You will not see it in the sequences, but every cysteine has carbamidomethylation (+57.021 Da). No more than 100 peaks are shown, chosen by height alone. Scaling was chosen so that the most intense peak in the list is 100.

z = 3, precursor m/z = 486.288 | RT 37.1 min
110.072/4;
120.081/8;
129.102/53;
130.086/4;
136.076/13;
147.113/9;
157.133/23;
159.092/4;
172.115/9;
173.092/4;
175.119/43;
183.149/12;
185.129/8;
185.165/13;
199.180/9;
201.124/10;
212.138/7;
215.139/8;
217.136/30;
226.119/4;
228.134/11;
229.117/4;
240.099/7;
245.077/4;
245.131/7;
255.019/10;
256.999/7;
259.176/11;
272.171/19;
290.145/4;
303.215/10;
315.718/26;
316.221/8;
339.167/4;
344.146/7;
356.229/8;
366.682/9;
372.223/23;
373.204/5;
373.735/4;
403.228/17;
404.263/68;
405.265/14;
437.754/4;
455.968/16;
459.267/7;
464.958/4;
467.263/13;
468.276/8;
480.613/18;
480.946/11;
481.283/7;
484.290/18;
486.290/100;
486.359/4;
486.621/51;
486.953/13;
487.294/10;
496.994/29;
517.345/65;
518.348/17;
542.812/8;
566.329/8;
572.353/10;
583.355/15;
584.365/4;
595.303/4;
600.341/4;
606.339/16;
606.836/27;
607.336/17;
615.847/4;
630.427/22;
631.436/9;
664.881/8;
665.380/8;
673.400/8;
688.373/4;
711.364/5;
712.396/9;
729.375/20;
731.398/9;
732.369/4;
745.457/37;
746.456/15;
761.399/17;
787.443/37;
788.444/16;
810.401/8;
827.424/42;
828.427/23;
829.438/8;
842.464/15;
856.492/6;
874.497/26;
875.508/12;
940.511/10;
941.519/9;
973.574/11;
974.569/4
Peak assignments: 175.12 y1 +R; 303.22 y2 +K; 404.26 y3 +T; 517.35 y4 +L; 259.18 y4++; 630.43 y5 +L; 315.72 y5++; 745.46 y6 +D; 874.50 y7 +E; 437.75 y7++; 973.57 y8 +V; 664.88 y11++ +VQQ; 356.23 b3 +KVQ; 484.29 b4 +Q; 583.36 b5 +V; 712.40 b6 +E; 827.42 b7 +D; 940.51 b8 +L; 856.49 y7-H2O; 606.34 y10-H2O++; 606.84 y10-NH3++; 467.26 b4-NH3; 566.33 b5-NH3; 810.40 b7-NH3; 480.61 prec-NH3+++; 486.29 prec+++; 201.12 internal VE-CO; 215.14 internal LT; 228.13 internal VQ; 229.12 internal VE; 245.08 internal ED; 344.15 internal VED; 316.22 y5++ iso1; 405.27 y3 iso1; 480.95 prec-NH3+++ iso1; 481.28 prec-NH3+++ iso2; 486.62 prec+++ iso1; 486.95 prec+++ iso2; 518.35 y4 iso1; 607.34 y10-NH3++ iso1; 631.44 y5 iso1; 665.38 y11++ iso1; 746.46 y6 iso1; 828.43 b7 iso1; 875.51 y7 iso1; 941.52 b8 iso1; 974.57 y8 iso1
Match: KVQQVEDLLTKR [near certain, 99%]
PTMs: none | Share of listed intensity explained: 60% | Backbone bonds with an ion: 10 of 11 | Protein: CDK5 regulatory subunit-associated protein 2 (CDK5RAP2, Q96SN8) | Residues: 152-163 | Protein's organism: Homo sapiens | Observed mass: 1455.842 Da

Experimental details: Sample species: Homo sapiens. The sample was digested using trypsin. The technique used to fragment the peptides was HCD.